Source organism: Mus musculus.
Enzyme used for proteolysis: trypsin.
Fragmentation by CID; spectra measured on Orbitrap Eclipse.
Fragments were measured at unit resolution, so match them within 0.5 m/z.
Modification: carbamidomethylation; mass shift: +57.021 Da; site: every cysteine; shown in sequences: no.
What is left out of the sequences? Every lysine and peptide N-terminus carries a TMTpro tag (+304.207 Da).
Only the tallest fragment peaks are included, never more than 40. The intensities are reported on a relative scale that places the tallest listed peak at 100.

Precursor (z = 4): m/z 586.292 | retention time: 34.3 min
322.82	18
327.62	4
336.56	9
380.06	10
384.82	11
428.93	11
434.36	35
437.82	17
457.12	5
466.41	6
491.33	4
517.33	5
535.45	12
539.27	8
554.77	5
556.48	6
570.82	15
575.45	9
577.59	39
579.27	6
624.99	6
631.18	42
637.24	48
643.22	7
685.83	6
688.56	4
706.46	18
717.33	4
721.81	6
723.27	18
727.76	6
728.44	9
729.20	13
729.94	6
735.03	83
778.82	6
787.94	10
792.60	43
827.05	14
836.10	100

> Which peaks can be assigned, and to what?
556.48 = y4; 384.82 = y6++; 706.46 = y11++; 735.03 = y12++; 792.60 = y13++; 836.10 = y14++; 637.24 = y16+++; 434.36 = b1; 535.45 = b2; 336.56 = b3++; 380.06 = b4++; 437.82 = b5++; 466.41 = b6++; 579.27 = b8++; 643.22 = b9++; 723.27 = b10++; 787.94 = b11++; 539.27 = y4-NH3; 827.05 = y14-H2O++; 517.33 = b2-H2O

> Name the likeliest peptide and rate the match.
1. ETHSDGPEQCELVQRPR | 99%

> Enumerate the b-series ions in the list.
b1, b2, b3, b4, b5, b6, b8, b9, b10 and b11.

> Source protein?
Voltage-dependent calcium channel subunit alpha-2/delta-2 (Cacna2d2, Q6PHS9), residues 1077 to 1093.